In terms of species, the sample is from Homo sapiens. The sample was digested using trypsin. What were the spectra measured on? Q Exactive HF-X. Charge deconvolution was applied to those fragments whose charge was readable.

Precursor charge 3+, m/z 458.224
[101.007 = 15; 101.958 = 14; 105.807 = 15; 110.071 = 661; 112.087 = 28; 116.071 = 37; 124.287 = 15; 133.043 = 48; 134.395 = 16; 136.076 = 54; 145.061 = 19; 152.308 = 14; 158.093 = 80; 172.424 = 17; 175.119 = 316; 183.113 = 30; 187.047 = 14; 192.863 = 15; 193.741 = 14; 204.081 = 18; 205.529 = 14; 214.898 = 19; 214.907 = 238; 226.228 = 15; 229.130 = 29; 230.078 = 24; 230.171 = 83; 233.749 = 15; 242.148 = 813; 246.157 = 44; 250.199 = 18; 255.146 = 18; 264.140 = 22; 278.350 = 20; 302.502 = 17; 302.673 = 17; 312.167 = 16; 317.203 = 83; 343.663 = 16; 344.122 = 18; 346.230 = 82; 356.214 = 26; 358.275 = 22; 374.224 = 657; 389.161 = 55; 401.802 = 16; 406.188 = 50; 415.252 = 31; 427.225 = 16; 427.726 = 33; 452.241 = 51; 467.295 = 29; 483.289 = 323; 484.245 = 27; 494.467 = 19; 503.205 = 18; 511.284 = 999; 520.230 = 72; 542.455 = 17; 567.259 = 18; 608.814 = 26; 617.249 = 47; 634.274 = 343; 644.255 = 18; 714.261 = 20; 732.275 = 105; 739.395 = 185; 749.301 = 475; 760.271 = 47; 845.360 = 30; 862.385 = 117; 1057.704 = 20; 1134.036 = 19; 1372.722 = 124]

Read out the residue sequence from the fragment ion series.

A precursor at m/z 458.224 with charge 3+ means a neutral mass of 1371.650 Da.

y-ion series, C-terminus onward, starting at 19.018 (water plus a proton):
y1 175.119: +156.101 = R
y2 246.157: +71.038 = A
y3 406.188: +160.031 = C(+57.02)
y4 520.230: +114.042 = N
y5 634.274: +114.044 = N
y6 749.301: +115.027 = D
y7 862.385: +113.084 = L/I
Remaining mass between the last y ion and MH+: 510.27 = unidentified residues

b fragments, read from the N-terminus, starting with one proton (1.007):
b1 317.203: +316.196 = S with the terminal +229.16
b2 374.224: +57.021 = G
b3 511.284: +137.060 = H
b5 739.395: +228.111 = possibly D + L/I, or E + V, or M + P

Matched peptide: [TMT6plex]-SGHLDNNC[Carbamidomethyl]AR. Calculated mass: 1371.652 Da. The steps do not tell L from I, so the letters chosen there are not shown by the ladders.

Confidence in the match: almost certain
Ion assignments:
- 110.071: immonium H
- 112.087: immonium R-NH3
- 133.043: immonium C(cam)
- 158.093: y1-NH3
- 175.119: y1
- 229.130: y2-NH3
- 230.078: DN internal
- 230.171: cleaved tag
- 246.157: y2
- 317.203: b1
- 344.122: DNN internal
- 346.230: a2
- 356.214: b2-H2O
- 374.224: b2
- 389.161: y3-NH3
- 406.188: y3
- 427.225: b6++
- 483.289: a3
- 484.245: b7++
- 503.205: y4-NH3
- 511.284: b3
- 520.230: y4
- 617.249: y5-NH3
- 634.274: y5
- 732.275: y6-NH3
- 739.395: b5
- 749.301: y6
- 845.360: y7-NH3
- 862.385: y7